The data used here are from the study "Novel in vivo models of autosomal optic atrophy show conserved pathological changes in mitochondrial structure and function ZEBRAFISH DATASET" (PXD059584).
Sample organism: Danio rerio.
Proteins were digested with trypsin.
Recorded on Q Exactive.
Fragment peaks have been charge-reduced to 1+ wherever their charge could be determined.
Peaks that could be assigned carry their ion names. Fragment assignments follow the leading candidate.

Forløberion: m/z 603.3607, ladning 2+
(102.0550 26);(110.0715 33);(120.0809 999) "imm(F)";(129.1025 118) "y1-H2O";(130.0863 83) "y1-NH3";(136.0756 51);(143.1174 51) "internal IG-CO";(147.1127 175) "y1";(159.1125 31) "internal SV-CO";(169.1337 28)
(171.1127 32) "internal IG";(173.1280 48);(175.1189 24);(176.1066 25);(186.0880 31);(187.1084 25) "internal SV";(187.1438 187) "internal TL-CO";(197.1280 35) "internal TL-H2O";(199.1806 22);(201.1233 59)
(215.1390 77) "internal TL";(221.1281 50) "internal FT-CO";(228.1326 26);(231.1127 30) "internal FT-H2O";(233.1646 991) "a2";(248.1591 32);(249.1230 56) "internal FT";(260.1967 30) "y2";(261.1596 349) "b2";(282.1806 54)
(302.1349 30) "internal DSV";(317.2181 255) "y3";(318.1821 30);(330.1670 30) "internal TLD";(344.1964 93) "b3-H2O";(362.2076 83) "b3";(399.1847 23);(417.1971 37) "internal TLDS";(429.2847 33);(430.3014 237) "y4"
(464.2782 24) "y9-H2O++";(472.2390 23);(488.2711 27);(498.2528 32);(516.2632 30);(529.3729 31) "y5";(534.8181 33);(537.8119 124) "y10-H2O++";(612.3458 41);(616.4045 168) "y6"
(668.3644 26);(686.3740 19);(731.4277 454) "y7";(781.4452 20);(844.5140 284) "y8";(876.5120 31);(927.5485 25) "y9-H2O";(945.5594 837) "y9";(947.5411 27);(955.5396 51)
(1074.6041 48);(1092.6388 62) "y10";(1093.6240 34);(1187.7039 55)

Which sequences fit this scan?
LFTLDSVIGLK, near certain

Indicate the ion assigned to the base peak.
That peak, m/z 120.0809, is imm(F): the immonium ion of phenylalanine.

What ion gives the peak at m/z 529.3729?
What appears at m/z 529.3729 is y5, namely the last 5 residues (VIGLK), charge 1+.

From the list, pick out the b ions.
b2 and b3.